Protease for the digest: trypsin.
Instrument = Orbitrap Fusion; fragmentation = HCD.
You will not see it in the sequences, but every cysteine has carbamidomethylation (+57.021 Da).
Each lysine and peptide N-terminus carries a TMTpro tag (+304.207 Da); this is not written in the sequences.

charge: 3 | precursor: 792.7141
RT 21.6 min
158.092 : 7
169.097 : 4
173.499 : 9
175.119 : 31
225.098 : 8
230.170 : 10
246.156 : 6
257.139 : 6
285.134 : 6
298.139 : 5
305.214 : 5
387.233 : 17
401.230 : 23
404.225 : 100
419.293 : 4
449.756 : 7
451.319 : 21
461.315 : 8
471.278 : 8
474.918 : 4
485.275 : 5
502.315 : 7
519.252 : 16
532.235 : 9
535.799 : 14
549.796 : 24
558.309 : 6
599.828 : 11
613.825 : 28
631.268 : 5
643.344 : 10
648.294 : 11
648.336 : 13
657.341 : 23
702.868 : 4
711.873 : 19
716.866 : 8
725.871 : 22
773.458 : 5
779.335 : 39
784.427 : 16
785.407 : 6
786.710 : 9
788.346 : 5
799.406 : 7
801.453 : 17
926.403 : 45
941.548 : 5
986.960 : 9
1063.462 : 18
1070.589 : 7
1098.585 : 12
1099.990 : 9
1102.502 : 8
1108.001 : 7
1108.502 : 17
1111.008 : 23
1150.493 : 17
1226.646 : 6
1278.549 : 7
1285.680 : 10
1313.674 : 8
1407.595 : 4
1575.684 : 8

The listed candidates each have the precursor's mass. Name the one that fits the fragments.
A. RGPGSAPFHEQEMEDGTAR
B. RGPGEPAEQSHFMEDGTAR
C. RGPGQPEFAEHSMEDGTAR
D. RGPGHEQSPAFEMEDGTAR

Option B.

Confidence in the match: 99%
Explained peaks: 404.23 y4; 926.40 y8; 779.34 y7; 175.12 y1; 613.83 b9++; 549.80 b8++; 401.23 b5++; 657.34 b10++; 725.87 b11++; 1063.46 y9; 801.45 b5; 1150.49 y10; 519.25 y5; 784.43 b5-NH3; 648.34 b10-H2O++; 1098.59 b8; 648.29 y6; 1285.68 a10; 532.24 y9++; 986.96 b15++; 786.71 precursor-H2O+++; 461.32 b1; 1313.67 b10; 1575.68 y14; 225.10 int(SH); 716.87 b11-H2O++; 1278.55 y11; 1070.59 a8; 799.41 b12++; 449.76 b6++; 158.09 y1-NH3; 285.13 int(HF); 257.14 int(HF-CO); 1226.65 b9; 246.16 y2; 631.27 y6-NH3; 305.21 whole tag; 773.46 a5; 788.35 y14++; 298.14 int(EPA); 485.28 b7++; 1407.60 y12; 169.10 int(PA)